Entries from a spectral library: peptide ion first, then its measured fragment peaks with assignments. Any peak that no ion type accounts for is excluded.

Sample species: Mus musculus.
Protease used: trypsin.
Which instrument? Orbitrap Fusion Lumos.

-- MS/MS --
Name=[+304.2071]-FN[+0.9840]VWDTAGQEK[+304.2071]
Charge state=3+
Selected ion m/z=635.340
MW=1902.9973
Product m/z | height | ion
:-: | :-: | :-:
120.080 | 10 | imm. F
145.097 | 3 | int(TA-28)
159.091 | 41 | imm. W
173.092 | 4 | int(TA)
186.087 | 6 | int(GQ)
199.071 | 7 | int(DT-18)
217.081 | 4 | int(DT)
302.113 | 10 | int(WD)
305.214 | 26 | whole tag
345.708 | 4 | y3-18^2+
424.287 | 6 | a1
451.319 | 93 | y1
452.282 | 27 | b1
562.351 | 11 | y2-18
567.309 | 70 | b2
580.361 | 35 | y2
638.382 | 5 | a3
666.378 | 100 | b3
691.393 | 5 | y3-17
708.420 | 4 | y3
748.414 | 7 | y4-17
824.461 | 6 | a4
836.478 | 4 | y5
852.455 | 10 | b4
967.481 | 15 | b5
1050.519 | 5 | b6-18
Est. probability: 0.99

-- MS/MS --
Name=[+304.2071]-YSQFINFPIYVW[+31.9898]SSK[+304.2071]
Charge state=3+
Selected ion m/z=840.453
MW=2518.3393
Product m/z | height | ion
:-: | :-: | :-:
120.081 | 49 | imm. F
136.075 | 17 | imm. Y
159.091 | 3 | imm. W
183.149 | 22 | int(PI-28)
211.144 | 19 | int(PI)
217.133 | 3 | int(FP-28)
228.134 | 4 | int(IN)
234.123 | 4 | int(NF-28)
235.144 | 10 | int(YV-28)
245.128 | 3 | int(FP)
262.118 | 3 | int(NF)
263.139 | 5 | int(YV)
305.214 | 14 | whole tag
374.205 | 17 | int(PIY)
440.283 | 3 | a1
451.319 | 34 | y1
468.277 | 16 | b1
537.299 | 3 | b2-18
538.352 | 21 | y2
555.309 | 11 | b2
625.383 | 26 | y3
655.373 | 5 | a3
665.356 | 6 | b3-18
683.367 | 69 | b3
802.440 | 17 | a4
813.406 | 3 | b4-17
826.425 | 8 | y4-17
830.435 | 100 | b4
843.451 | 29 | y4
915.524 | 6 | a5
942.520 | 14 | y5
943.519 | 33 | b5
1029.565 | 6 | a6
1057.562 | 41 | b6
1105.583 | 18 | y6
1176.634 | 8 | a7
1204.629 | 40 | b7
1315.718 | 8 | y8
Est. probability: 0.90